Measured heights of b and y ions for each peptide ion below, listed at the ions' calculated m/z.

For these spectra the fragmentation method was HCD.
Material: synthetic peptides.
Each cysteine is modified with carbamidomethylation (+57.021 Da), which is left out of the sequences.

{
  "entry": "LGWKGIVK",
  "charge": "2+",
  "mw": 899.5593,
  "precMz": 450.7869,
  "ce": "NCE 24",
  "peak_mz": [147.113, 171.113, 246.181, 272.694, 328.200, 357.192, 359.265, 365.734, 377.734, 394.245, 416.287, 485.287, 542.309, 544.382, 655.393, 730.461, 754.461, 787.482],
  "height": [0.60, 0.18, 0.15, 0.01, 0.01, 0.08, 0.01, 0.50, 0.01, 1.00, 0.28, 0.06, 0.06, 0.27, 0.24, 0.27, 0.46, 0.50],
  "assignment": ["y1", "b2", "y2", "y5++", "b6++", "b3", "y3", "y6++", "b7++", "y7++", "y4", "b4", "b5", "y5", "b6", "y6", "b7", "y7"]
}

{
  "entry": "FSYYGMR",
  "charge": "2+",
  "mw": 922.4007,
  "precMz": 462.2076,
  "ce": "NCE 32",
  "peak_mz": [175.119, 235.108, 263.626, 306.159, 345.157, 363.181, 398.171, 526.244, 689.308, 776.340],
  "height": [0.15, 0.19, 0.01, 0.03, 0.01, 0.40, 0.01, 0.71, 1.00, 0.93],
  "assignment": ["y1", "b2", "y4++", "y2", "y5++", "y3", "b3", "y4", "y5", "y6"]
}

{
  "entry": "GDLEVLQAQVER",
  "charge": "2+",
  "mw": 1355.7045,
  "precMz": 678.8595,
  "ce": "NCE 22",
  "peak_mz": [175.119, 286.140, 304.162, 403.230, 415.182, 514.251, 531.289, 592.835, 602.326, 627.335, 730.384, 755.393, 826.430, 843.468, 942.537, 1053.557, 1071.579],
  "height": [0.12, 0.14, 0.16, 0.17, 0.36, 0.56, 0.25, 0.06, 0.53, 0.27, 0.72, 0.11, 0.12, 1.00, 0.42, 0.06, 0.13],
  "assignment": ["y1", "b3", "y2", "y3", "b4", "b5", "y4", "y10++", "y5", "b6", "y6", "b7", "b8", "y7", "y8", "b10", "y9"]
}

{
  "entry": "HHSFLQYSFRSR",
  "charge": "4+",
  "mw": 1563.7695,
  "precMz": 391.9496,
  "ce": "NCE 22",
  "peak_mz": [138.066, 175.119, 181.582, 255.116, 262.151, 272.477, 275.125, 283.164, 311.658, 315.163, 326.680, 352.858, 362.157, 375.688, 383.182, 401.880, 408.212, 430.891, 457.219, 464.227, 472.241, 476.577, 509.226, 528.783, 565.320, 602.317, 622.310, 645.833, 652.353, 750.368],
  "height": [0.01, 0.01, 0.01, 0.07, 0.01, 0.01, 0.12, 0.01, 0.04, 0.01, 0.07, 0.05, 0.07, 0.04, 0.03, 0.01, 0.59, 0.01, 0.01, 0.14, 1.00, 0.01, 0.30, 0.45, 0.01, 0.03, 0.08, 0.01, 0.01, 0.01],
  "assignment": ["b2++", "y1", "b3++", "b4++", "y2", "y6+++", "b2", "y4++", "b5++", "y7+++", "y5++", "y8+++", "b3", "b6++", "b9+++", "y9+++", "y6++", "y10+++", "b7++", "b11+++", "y7++", "y11+++", "b4", "y8++", "y4", "y9++", "b5", "y10++", "y5", "b6"]
}

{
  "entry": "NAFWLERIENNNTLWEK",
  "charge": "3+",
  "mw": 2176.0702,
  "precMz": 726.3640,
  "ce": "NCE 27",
  "peak_mz": [147.113, 186.087, 276.155, 333.156, 459.235, 462.235, 519.235, 575.319, 637.320, 676.366, 708.865, 773.386, 790.409, 829.928, 904.452, 917.463, 922.968, 996.502, 1018.495, 1032.021, 1147.538, 1159.589],
  "height": [0.06, 0.20, 0.06, 0.25, 0.01, 0.07, 0.05, 0.02, 0.02, 0.03, 0.08, 0.20, 0.02, 0.63, 0.02, 0.01, 1.00, 0.83, 0.06, 0.05, 0.01, 0.01],
  "assignment": ["y1", "b2", "y2", "b3", "b7++", "y3", "b4", "y4", "b10++", "y5", "y11++", "y12++", "y6", "y13++", "y7", "b7", "y14++", "y15++", "y8", "y16++", "y9", "b9"]
}

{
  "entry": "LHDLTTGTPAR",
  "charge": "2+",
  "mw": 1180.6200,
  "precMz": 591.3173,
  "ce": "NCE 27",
  "peak_mz": [175.119, 251.150, 343.209, 366.177, 444.257, 479.261, 501.278, 534.775, 580.309, 602.326, 681.357, 703.373, 816.457, 839.426, 931.484, 1068.543],
  "height": [0.05, 0.73, 0.05, 0.24, 0.02, 0.12, 0.07, 0.68, 0.06, 0.19, 0.02, 0.31, 0.26, 0.05, 1.00, 0.02],
  "assignment": ["y1", "b2", "y3", "b3", "y4", "b4", "y5", "y10++", "b5", "y6", "b6", "y7", "y8", "b8", "y9", "y10"]
}

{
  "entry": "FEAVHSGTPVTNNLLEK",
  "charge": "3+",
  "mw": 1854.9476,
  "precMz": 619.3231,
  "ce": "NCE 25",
  "peak_mz": [147.113, 276.155, 277.118, 336.161, 348.155, 389.239, 415.196, 416.232, 447.224, 463.722, 513.256, 514.293, 563.780, 584.283, 616.366, 705.373, 730.409, 734.365, 790.426, 829.384, 831.457, 854.947, 930.525, 1025.505, 1027.578],
  "height": [0.82, 0.05, 0.27, 0.05, 0.05, 0.10, 0.17, 0.17, 0.18, 0.26, 0.12, 1.00, 0.10, 0.06, 0.10, 0.07, 0.25, 0.06, 0.35, 0.61, 0.89, 0.22, 0.11, 0.12, 0.10],
  "assignment": ["y1", "y2", "b2", "b6++", "b3", "y3", "b8++", "y7++", "b4", "b9++", "b10++", "y9++", "b11++", "b5", "y5", "y13++", "y6", "b14++", "y15++", "b8", "y7", "y16++", "y8", "b10", "y9"]
}

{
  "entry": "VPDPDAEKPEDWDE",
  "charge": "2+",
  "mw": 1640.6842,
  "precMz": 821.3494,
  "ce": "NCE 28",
  "peak_mz": [148.060, 197.128, 263.087, 312.155, 409.208, 449.167, 524.235, 539.756, 564.194, 595.272, 597.270, 665.775, 690.309, 693.236, 723.289, 724.315, 747.823, 771.815, 790.289, 852.410, 918.384, 949.463, 1047.427, 1078.505, 1118.464, 1193.532, 1233.491, 1330.543, 1379.611, 1445.570, 1494.638, 1542.623],
  "height": [0.08, 0.21, 0.21, 0.63, 0.01, 0.12, 0.12, 0.04, 0.03, 0.06, 0.10, 0.76, 0.22, 0.01, 0.08, 0.15, 0.57, 1.00, 0.49, 0.22, 0.18, 0.01, 0.08, 0.07, 0.16, 0.11, 0.07, 0.60, 0.03, 0.21, 0.01, 0.04],
  "assignment": ["y1", "b2", "y2", "b3", "b4", "y3", "b5", "b10++", "y4", "b6", "b11++", "y11++", "b12++", "y5", "y12++", "b7", "b13++", "y13++", "y6", "b8", "y7", "b9", "y8", "b10", "y9", "b11", "y10", "y11", "b12", "y12", "b13", "y13"]
}